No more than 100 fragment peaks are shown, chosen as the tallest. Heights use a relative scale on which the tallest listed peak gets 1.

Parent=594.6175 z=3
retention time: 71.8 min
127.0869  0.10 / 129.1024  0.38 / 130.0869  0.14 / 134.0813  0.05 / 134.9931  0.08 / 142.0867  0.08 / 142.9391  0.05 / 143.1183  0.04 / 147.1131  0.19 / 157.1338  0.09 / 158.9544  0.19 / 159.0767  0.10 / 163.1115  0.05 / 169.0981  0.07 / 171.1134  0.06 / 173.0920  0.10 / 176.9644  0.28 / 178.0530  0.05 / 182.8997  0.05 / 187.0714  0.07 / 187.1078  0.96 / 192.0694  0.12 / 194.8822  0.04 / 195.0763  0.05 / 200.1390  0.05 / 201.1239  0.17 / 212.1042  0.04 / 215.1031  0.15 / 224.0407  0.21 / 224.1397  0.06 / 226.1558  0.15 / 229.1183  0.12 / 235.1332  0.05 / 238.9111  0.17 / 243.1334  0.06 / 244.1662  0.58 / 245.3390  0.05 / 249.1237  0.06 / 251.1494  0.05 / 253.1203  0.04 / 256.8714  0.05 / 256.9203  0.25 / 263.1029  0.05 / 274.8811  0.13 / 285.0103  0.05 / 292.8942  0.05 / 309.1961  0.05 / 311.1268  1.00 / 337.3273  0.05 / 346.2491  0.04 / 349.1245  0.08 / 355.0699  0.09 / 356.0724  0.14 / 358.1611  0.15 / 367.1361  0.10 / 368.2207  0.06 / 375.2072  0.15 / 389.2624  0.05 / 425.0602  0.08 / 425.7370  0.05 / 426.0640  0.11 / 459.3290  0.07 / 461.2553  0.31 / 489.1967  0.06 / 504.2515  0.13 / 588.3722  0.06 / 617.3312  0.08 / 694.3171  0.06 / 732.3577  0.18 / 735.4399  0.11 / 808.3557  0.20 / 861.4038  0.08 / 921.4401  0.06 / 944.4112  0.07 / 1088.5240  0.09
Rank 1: DVNDHINIEDIEMPK
Assignment confidence: 99%
Alternative assignments: none found
Modifications: none; Elemental formula: C75H120N20O28S; Mass error: +0.3 ppm; Share of listed intensity explained: 39%; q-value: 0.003; Species: Desulfovibrio ferrophilus; Observed mass: 1780.831 Da; Specificity: one end was not made by the enzyme; Stretches of unproven order: D1-V2, N3-I6
Labelled peaks: y1+ (147.1131) | y2+ (244.1662) | y3+ (375.2072) | y4+ (504.2515) | y5+ (617.3312) | y6+ (732.3577) | y7+ (861.4038) | y9+ (1088.5240) | b2+ (215.1031) | b6+ (694.3171) | b7+ (808.3557) | b8+ (921.4401) | y1-H2O+ (129.1024) | y1-NH3+ (130.0869) | y2-H2O+ (226.1558) | a2+ (187.1078) | int(IED) (358.1611) | int(NDH) (367.1361)

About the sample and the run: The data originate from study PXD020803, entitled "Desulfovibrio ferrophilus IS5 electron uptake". Organism of origin: Desulfovibrio ferrophilus. Sample details: strain: IS5; material: whole cells. The proteins underwent trypsin digestion. Measured on Q Exactive HF.